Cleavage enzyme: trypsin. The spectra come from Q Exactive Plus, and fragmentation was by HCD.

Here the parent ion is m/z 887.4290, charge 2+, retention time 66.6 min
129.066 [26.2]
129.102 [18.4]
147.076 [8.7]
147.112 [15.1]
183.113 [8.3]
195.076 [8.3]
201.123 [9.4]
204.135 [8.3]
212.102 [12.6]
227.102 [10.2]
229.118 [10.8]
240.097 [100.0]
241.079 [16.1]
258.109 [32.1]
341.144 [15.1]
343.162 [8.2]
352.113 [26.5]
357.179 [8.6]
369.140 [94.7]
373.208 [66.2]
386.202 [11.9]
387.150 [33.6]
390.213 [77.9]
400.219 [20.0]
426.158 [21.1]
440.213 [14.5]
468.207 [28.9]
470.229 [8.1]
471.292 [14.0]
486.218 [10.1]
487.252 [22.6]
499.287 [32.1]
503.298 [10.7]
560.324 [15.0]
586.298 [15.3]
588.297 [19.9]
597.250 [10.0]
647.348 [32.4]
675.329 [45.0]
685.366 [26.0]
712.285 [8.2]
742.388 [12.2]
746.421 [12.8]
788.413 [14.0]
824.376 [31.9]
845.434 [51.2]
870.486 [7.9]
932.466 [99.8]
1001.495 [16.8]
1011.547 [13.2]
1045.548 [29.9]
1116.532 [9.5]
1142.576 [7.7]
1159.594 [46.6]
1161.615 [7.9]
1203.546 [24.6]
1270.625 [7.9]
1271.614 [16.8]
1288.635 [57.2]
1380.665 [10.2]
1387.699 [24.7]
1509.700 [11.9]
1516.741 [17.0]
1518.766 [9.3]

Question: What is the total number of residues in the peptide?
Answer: Number of residues: 16.

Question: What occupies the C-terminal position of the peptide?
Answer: It is lysine (K).

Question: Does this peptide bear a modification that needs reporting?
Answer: No, none to report.

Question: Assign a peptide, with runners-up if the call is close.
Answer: EQEVENLSGLSTNPEK - 0.99

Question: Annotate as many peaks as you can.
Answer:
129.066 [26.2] ?
129.102 [18.4] y1-H2O
147.076 [8.7] ?
147.112 [15.1] y1
183.113 [8.3] int(LS-H2O)
195.076 [8.3] ?
201.123 [9.4] int(LS)
204.135 [8.3] ?
212.102 [12.6] int(NP)
227.102 [10.2] int(PE)
229.118 [10.8] int(EV)
240.097 [100.0] b2-H2O
241.079 [16.1] b2-NH3
258.109 [32.1] b2
341.144 [15.1] int(NPE)
343.162 [8.2] int(VEN)
352.113 [26.5] ?
357.179 [8.6] int(QEV)
369.140 [94.7] b3-H2O
373.208 [66.2] y3
386.202 [11.9] ?
387.150 [33.6] b3
390.213 [77.9] ?
400.219 [20.0] ?
426.158 [21.1] ?
440.213 [14.5] ?
468.207 [28.9] b4-H2O
470.229 [8.1] y4-NH3
471.292 [14.0] ?
486.218 [10.1] b4
487.252 [22.6] y4
499.287 [32.1] ?
503.298 [10.7] ?
560.324 [15.0] ?
586.298 [15.3] ?
588.297 [19.9] y5
597.250 [10.0] b5-H2O
647.348 [32.4] ?
675.329 [45.0] y6
685.366 [26.0] ?
712.285 [8.2] ?
742.388 [12.2] ?
746.421 [12.8] ?
788.413 [14.0] y7
824.376 [31.9] b7-H2O
845.434 [51.2] y8
870.486 [7.9] ?
932.466 [99.8] y9
1001.495 [16.8] ?
1011.547 [13.2] ?
1045.548 [29.9] y10
1116.532 [9.5] ?
1142.576 [7.7] y11-NH3
1159.594 [46.6] y11
1161.615 [7.9] ?
1203.546 [24.6] ?
1270.625 [7.9] y12-H2O
1271.614 [16.8] y12-NH3
1288.635 [57.2] y12
1380.665 [10.2] ?
1387.699 [24.7] y13
1509.700 [11.9] ?
1516.741 [17.0] y14
1518.766 [9.3] ?

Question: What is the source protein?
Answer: Lysosome-associated membrane glycoprotein 5 (Lamp5, Q9D387), residues 30 to 45.